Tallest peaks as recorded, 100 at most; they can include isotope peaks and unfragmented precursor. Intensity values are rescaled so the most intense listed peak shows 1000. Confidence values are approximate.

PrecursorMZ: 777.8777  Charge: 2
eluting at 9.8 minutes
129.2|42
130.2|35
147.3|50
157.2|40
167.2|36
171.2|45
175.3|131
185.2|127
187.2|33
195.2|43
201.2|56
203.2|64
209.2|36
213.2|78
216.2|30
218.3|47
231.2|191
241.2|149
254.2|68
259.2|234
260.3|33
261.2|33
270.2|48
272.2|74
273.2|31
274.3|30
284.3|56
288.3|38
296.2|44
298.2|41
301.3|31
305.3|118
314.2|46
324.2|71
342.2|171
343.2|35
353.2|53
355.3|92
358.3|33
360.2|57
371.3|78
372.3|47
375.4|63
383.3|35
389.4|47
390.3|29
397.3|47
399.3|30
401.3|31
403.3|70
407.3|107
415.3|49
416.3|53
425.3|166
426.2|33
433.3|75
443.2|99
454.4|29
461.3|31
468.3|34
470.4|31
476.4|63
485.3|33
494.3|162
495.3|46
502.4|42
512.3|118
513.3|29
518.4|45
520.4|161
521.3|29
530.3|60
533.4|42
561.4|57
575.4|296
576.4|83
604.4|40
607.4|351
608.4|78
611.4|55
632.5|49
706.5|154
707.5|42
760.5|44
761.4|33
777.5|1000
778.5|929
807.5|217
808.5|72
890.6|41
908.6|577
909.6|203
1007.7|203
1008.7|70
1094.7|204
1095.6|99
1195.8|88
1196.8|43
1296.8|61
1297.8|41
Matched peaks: 147.3 y1 | 218.3 y2 | 305.3 y3 | 433.3 y4 | 520.4 y5 | 607.4 y6 | 706.5 y7 | 807.5 y8 | 908.6 y9 | 1007.7 y10 | 1094.7 y11 | 1195.8 y12 | 1296.8 y13 | 259.2 b2 | 360.2 b3 | 461.3 b4 | 129.2 y1-H2O | 201.2 y2-NH3 | 288.3 y3-NH3 | 415.3 y4-H2O | 416.3 y4-NH3 | 502.4 y5-H2O | 890.6 y9-H2O | 241.2 b2-H2O | 342.2 b3-H2O | 443.2 b4-H2O | 530.3 b5-H2O | 231.2 a2 | 521.3 y5 13C | 608.4 y6 13C | 707.5 y7 13C | 808.5 y8 13C | 909.6 y9 13C | 1008.7 y10 13C | 1095.6 y11 13C | 1196.8 y12 13C | 1297.8 y13 13C
Best hit: EETTSVTTVSSQSAK
Reliability: secure
Modifications: none
Molecular formula: C62H107N17O29
Precursor error: -0.8 ppm
Matched intensity: 44%
Cleavages seen: 13 of 14
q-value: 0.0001
Protein: Uncharacterized protein LOC409665 isoform X1 (LOC409665, A0A7M7MUX1)
Position in protein: 662-676
Observed mass: 1553.741 Da
Order not fixed by the main ion series: none

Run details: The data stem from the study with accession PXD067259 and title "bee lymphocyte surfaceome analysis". Species sampled: Apis mellifera. Sample details: material: hemocytes; extract: cell-surface tryptic shaving peptides. Peptides were generated by digestion with trypsin. Measured on Orbitrap Exploris 240 (HCD). Low-resolution MS/MS; allow 0.5 m/z on fragment masses.